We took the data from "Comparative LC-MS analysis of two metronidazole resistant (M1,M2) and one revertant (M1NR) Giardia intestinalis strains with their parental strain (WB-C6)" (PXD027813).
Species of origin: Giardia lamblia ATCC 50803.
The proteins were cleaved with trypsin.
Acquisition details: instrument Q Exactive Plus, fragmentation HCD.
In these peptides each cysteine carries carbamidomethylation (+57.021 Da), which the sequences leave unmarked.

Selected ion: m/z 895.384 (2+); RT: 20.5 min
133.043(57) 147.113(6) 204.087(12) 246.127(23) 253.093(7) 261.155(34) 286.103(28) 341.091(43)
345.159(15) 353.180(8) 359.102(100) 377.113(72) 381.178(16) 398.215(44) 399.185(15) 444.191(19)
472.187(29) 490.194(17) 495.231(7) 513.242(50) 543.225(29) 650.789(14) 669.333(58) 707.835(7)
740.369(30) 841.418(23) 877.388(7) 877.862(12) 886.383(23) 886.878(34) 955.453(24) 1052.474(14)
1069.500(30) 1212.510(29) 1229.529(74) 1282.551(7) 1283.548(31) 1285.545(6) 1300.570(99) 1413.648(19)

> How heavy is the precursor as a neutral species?
From (m/z − 1.00728) × 2 we get 1788.753 Da.

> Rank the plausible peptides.
ESCIACNNTAGVDHNK (prob. 99%)

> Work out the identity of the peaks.
Imm-C(cam) = 133.043, y1 = 147.113, int. DH = 253.093, y2 = 261.155, int. CIA = 345.159, b3-H2O = 359.102, b3 = 377.113, y3 = 398.215, b4-H2O = 472.187, b4 = 490.194, y4-H2O = 495.231, y4 = 513.242, b5-H2O = 543.225, y12^2+ = 650.789, y6 = 669.333, y7 = 740.369, y8 = 841.418, precursor-H2O^2+ = 886.383, precursor-NH3^2+ = 886.878, y9 = 955.453, y10-NH3 = 1052.474, y10 = 1069.500, y11-NH3 = 1212.510, y11 = 1229.529, y12-H2O = 1282.551, y12-NH3 = 1283.548, y12 = 1300.570, y13 = 1413.648